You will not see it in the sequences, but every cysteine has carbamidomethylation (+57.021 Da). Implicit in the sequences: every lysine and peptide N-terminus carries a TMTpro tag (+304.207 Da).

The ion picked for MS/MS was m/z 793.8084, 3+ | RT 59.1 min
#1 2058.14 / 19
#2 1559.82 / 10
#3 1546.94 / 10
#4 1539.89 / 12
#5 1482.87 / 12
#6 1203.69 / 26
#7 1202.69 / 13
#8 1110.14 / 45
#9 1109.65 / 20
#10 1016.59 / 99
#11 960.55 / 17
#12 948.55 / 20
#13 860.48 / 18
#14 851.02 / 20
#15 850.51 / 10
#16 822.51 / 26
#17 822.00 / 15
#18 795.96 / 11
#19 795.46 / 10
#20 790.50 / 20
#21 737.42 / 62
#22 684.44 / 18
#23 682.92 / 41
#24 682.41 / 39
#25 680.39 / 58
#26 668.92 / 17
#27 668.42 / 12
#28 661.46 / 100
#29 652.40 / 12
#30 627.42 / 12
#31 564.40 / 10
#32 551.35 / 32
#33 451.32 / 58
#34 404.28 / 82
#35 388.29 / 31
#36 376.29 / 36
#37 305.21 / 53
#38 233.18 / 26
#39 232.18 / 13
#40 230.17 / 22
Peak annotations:
451.32 y1 +K
564.40 y2 +L
661.46 y3 +P
790.50 y4 +E
1016.59 y6 +PE
822.00 y9++ +PPK
850.51 y10++ +G
404.28 b1 +V
551.35 b2 +F
680.39 b3 +E
737.42 b4 +G
682.41 b7++ +PPK
795.46 b9++ +PE
376.29 a1
652.40 a3
627.42 PPK internal
684.44 GPPK internal
305.21 tag ion
682.92 b7++ isotope
795.96 b9++ isotope
822.51 y9++ isotope
Best match: VFEGPPKPEEPLK (very high)
Formula: C93[13C]21H182N18[15N]6O29; Precursor mass error: +0.1 ppm; Intensity explained: 69%; Bonds covered: 9 of 12; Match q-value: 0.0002; From protein: Neutral cholesterol ester hydrolase 1 (NCEH1, Q6PIU2); Taxon: Homo sapiens; Stretches of unproven order: P5-K7, P8-E9

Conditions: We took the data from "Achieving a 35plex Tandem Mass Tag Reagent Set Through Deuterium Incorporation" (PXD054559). The sample was obtained from Homo sapiens. Digestion protease: trypsin. Method used for fragmentation: HCD.